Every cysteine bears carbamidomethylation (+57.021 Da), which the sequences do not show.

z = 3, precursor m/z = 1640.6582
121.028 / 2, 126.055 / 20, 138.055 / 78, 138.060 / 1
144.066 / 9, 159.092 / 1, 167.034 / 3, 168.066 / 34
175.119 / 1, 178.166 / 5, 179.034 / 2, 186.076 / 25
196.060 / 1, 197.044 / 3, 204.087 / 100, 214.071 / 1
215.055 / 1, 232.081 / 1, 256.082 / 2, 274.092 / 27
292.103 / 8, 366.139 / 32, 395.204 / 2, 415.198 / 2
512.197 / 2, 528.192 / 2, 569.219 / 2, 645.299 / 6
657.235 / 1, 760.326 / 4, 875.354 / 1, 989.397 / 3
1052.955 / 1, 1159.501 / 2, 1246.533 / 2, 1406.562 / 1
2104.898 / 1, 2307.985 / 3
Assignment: LDWLGNCSGLNDDSYGYR carrying about 2815 Da of N-glycan of unsettled composition - 90%
Fragment annotation:
y1 +R	175.119
y3 +GY	395.204
y5 +SY	645.299
y6 +D	760.326
y7 +D	875.354
y8 +N	989.397
y10 +GL	1159.501
y11 +S	1246.533
y12 +C	1406.562
b3 +LDW	415.198
ox HexNAc fragment	138.055
ox HexNAc fragment	144.066
ox HexNAc-2H2O	168.066
ox HexNAc-H2O	186.076
ox HexNAc	204.087
ox NeuAc-H2O	274.092
ox NeuAc	292.103
ox HexHexNAc	366.139
ox HexHexNAcFuc	512.197
ox Hex2HexNAc	528.192
ox HexHexNAcNeuAc	657.235
Y0^2	1052.955
Y0	2104.898
Y1	2307.985
Imm-W	159.092

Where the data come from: The sample: organism: Mus musculus; material: brain; treatment: untreated; extract: C18 desalting, MAX then HILIC glycopeptide enrichment. Digestion: trypsin. Run on Orbitrap Fusion Lumos, fragmented with HCD.